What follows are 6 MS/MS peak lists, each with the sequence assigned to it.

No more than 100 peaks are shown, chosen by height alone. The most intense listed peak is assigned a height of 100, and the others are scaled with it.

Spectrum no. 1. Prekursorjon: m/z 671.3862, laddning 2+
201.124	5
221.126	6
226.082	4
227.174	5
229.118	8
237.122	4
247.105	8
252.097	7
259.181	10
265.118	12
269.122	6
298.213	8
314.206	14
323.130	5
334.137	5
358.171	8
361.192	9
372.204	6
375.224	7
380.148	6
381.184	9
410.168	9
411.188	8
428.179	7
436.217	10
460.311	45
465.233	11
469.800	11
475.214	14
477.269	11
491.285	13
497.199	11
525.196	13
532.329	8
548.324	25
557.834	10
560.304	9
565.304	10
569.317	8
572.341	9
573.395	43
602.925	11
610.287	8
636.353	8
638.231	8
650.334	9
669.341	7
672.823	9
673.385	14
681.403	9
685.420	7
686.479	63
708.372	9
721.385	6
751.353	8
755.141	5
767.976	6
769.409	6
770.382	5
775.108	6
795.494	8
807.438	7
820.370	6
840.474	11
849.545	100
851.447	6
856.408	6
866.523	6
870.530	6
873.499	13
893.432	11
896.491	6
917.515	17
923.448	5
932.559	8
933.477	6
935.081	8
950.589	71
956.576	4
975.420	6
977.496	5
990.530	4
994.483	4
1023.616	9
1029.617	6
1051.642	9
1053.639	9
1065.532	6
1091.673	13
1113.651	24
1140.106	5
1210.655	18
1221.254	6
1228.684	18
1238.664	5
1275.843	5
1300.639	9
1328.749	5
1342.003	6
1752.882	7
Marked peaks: 460.311 y4, 573.395 y5 +I, 686.479 y6 +L, 849.545 y7 +Y, 950.589 y8 +T, 1113.651 y9 +Y, 1228.684 y10 +D, 229.118 b2 +LD, 548.324 y9-H2O^2, 475.214 b4-H2O, 201.124 a2, 314.206 internal LIS, 410.168 internal YTY-H2O, 428.179 internal YTY, 477.269 internal YLIS, 491.285 internal TYLI
Rank 1: LDYTYLISILK
ID confidence: firm
Formula: C65H104N12O18 | Error: -1.0 ppm | Species: Mus musculus

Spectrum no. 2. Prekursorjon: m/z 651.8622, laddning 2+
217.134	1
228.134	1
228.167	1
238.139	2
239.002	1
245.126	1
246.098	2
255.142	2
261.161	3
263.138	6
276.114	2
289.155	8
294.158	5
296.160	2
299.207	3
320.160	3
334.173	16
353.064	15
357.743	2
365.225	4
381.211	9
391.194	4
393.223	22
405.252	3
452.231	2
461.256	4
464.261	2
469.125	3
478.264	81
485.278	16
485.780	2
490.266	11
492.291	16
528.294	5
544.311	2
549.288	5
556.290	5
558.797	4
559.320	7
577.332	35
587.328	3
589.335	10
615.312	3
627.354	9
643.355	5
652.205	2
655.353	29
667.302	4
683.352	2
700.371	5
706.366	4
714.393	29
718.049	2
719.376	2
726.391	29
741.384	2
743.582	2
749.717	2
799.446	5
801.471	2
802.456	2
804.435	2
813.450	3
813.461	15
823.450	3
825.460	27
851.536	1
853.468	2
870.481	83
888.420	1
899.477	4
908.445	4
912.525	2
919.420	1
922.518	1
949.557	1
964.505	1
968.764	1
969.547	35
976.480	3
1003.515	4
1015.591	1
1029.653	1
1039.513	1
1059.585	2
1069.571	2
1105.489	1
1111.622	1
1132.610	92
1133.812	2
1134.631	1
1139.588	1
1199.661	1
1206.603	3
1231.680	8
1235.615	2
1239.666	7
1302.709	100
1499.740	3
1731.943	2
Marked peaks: 381.211 y3 +FSK, 478.264 y4 +P, 577.332 y5 +V, 714.393 y6 +H, 813.461 y7 +V, 870.481 y8 +G, 969.547 y9 +V, 485.278 y9^2, 1132.610 y10 +Y, 1231.680 y11 +V, 334.173 b3 +AVY, 490.266 b5 +VG, 589.335 b6 +V, 726.391 b7 +H, 825.460 b8 +V, 922.518 b9 +P, 1069.571 b10 +F, 559.320 y5-H2O, 1302.709 precursor, 217.134 internal PF-CO, 245.126 internal PF, 263.138 internal VY, 320.160 internal YVG, 393.223 internal VGVH, 485.780 y9^2+i
Rank 1: AVYVGVHVPFSK
ID confidence: firm
Formula: C63H95N15O15 | Error: -2.6 ppm | Species: Mus musculus

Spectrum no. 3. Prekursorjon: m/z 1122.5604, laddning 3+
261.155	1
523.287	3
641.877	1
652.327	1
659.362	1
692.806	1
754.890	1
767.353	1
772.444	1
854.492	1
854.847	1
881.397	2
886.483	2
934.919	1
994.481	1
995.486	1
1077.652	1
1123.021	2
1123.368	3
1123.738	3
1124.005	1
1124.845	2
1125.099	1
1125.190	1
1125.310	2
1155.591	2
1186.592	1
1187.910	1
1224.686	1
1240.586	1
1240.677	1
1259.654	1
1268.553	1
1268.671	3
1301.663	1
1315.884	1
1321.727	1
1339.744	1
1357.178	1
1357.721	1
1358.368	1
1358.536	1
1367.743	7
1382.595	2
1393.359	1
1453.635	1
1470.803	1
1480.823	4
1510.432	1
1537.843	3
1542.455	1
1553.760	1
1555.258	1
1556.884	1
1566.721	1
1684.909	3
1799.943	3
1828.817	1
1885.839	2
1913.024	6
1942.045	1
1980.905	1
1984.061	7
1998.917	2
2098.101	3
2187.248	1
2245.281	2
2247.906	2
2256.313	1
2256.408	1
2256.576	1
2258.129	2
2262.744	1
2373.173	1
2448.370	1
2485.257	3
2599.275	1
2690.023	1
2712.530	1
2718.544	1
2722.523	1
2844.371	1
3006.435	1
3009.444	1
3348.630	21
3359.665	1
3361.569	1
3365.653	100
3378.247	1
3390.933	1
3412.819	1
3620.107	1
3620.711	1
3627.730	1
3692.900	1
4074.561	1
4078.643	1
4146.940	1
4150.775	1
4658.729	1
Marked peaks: 261.155 y2 +NK, 523.287 y4 +YV, 652.327 y5 +E, 767.353 y6 +D, 881.397 y7 +N, 994.481 y8 +L, 1268.553 y10 +C(cam)N, 1382.595 y11 +N, 1453.635 y12 +A, 1566.721 y13 +L, 1828.817 y15 +FD, 1885.839 y16 +G, 1998.917 y17 +L, 1240.586 y22^2, 659.362 b6, 772.444 b7 +L, 886.483 b8 +N, 1155.591 b11 +PGD, 1268.671 b12 +L, 1367.743 b13 +V, 1480.823 b14 +L, 1537.843 b15 +G, 1684.909 b16 +F, 1799.943 b17 +D, 1913.024 b18 +L, 1984.061 b19 +A, 2098.101 b20 +N, 2258.129 b21 +C(cam), 1186.592 b22^2 +N, 2485.257 b23 +L, 3006.435 b27, 1980.905 y17-H2O, 1555.258 y28-H2O^2, 1240.677 a12, 1339.744 a13, 3365.653 precursor
Rank 1: THLGHLLNPGDLVLGFDLANC(cam)NLNDEYVNK
ID confidence: firm
Formula: C148H229N41O47S | Error: +2.5 ppm | Species: Mus musculus

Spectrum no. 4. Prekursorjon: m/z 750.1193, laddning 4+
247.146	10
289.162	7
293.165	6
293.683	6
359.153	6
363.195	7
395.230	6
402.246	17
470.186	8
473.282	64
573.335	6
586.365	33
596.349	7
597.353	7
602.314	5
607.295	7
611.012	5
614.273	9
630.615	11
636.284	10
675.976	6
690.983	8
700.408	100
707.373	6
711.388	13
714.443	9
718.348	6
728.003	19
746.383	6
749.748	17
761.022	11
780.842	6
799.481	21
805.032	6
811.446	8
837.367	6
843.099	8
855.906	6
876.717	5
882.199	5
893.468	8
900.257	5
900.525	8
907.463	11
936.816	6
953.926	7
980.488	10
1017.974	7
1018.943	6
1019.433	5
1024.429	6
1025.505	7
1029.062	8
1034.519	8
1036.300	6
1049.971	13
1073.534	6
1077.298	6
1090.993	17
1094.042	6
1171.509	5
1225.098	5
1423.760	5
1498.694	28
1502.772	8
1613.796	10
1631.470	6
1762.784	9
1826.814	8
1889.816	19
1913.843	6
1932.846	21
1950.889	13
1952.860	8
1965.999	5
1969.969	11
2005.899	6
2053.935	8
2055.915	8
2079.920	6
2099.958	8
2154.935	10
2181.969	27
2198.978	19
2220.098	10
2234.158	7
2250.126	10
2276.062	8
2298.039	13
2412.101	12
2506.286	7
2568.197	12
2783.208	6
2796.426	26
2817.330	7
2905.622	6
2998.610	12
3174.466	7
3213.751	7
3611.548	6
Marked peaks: 289.162 y2 +NR, 402.246 y3 +L, 473.282 y4 +A, 586.365 y5 +I, 293.683 y5^2, 700.408 y6 +N, 799.481 y7 +V, 900.525 y8 +T, 746.383 y20^3, 1762.784 b15, 1950.889 b17 +ST, 2198.978 b19 +FT, 2298.039 b20 +V, 2412.101 b21 +N, 2220.098 y20-NH3, 2817.330 y25-NH3, 837.367 b14-H2O^2, 1932.846 b17-H2O, 2079.920 b18-H2O, 2181.969 b19-NH3, 1090.993 b19-H2O^2, 470.186 internal PDEQ
Rank 1: YKPDEQPSLM(ox)PHHDASTFTVNIALNR
ID confidence: good
Formula: C131H201N37O42S | Error: +1.0 ppm | Species: Mus musculus

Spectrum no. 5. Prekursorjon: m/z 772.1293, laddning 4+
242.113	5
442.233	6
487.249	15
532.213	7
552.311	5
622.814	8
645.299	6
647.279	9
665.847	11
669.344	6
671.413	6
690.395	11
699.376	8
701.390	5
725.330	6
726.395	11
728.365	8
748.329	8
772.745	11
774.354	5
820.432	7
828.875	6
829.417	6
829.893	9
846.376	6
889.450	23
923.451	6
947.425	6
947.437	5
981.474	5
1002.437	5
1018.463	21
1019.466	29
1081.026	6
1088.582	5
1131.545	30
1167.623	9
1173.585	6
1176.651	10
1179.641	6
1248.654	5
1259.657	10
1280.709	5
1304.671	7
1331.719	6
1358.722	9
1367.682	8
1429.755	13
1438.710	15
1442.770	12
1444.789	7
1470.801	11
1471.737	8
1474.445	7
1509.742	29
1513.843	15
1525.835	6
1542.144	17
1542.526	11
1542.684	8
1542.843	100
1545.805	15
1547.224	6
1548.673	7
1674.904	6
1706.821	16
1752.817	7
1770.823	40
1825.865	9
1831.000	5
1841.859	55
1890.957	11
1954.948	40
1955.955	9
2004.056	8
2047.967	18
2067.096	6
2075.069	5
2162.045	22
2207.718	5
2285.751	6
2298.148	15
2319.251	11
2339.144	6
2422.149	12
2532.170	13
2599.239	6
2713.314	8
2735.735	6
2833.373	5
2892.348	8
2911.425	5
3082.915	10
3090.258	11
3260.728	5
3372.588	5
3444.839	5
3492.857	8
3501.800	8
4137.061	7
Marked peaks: 726.395 y7, 889.450 y8 +Y, 1367.682 y12, 1438.710 y13 +A, 1509.742 y14 +A, 1770.823 y16 +NM(ox), 1841.859 y17 +A, 1954.948 y18 +L, 2599.239 y24, 487.249 b5, 647.279 b6 +C(cam), 748.329 b7 +T, 947.425 b9 +AQ, 1018.463 b10 +A, 1131.545 b11 +L, 1706.821 y16-CH4SO, 1752.817 y16-H2O, 1890.957 y18-CH4SO, 2075.069 y20-CH4SO, 242.113 b3-H2O, 1955.955 y18+i
Rank 1: ATSNIC(cam)TAQALLANM(ox)AAM(ox)FAIYHGSQGLK
ID confidence: good
Formula: C132H213N37O42S3 | Error: +1.6 ppm | Species: Mus musculus

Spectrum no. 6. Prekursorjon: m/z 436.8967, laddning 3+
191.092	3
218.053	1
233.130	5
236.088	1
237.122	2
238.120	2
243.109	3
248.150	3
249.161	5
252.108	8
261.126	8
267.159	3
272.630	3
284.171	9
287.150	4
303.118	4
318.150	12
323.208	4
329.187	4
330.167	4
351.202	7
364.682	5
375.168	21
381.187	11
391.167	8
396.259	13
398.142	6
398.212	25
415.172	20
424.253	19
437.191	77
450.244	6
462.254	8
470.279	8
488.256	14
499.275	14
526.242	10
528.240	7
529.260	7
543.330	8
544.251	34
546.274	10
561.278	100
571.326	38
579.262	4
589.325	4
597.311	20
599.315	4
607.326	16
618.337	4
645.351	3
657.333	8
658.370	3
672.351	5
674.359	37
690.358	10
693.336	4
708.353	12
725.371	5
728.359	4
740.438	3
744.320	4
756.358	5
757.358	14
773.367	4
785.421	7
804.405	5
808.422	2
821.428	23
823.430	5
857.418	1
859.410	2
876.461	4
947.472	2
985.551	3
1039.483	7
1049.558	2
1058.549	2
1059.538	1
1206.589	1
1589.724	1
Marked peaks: 284.171 y2 +HK, 398.212 y3 +N, 561.278 y4 +Y, 674.359 y5 +I, 821.428 y6 +F, 261.126 b2 +M(ox)I, 318.150 b3 +G, 375.168 b4 +G, 488.256 b5 +L, 381.187 y3-NH3, 544.251 y4-NH3, 272.630 y4-NH3^2, 657.333 y5-NH3, 804.405 y6-NH3, 424.253 b5-CH4SO, 571.326 b6-CH4SO, 233.130 a2, 252.108 internal NH, 415.172 internal YNH
Rank 1: M(ox)IGGLFIYNHK
ID confidence: firm
Formula: C61H93N15O15S | Error: -1.0 ppm | Species: Mus musculus

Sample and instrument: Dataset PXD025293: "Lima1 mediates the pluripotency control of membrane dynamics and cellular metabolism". Sample from Mus musculus. The study examines the role of Lima1 in mouse embryos and pluripotent stem cells, including its control by the naive pluripotency circuit and its function in membrane blebbing and mitochondrial energetics. This proteomics dataset identifies potential Lima1 interactors by proximity-dependent biotinylation followed by enrichment of biotinylated peptides. The proteins had been digested by trypsin. Acquired on timsTOF Pro. Note that fragments of known charge are reported as if singly charged.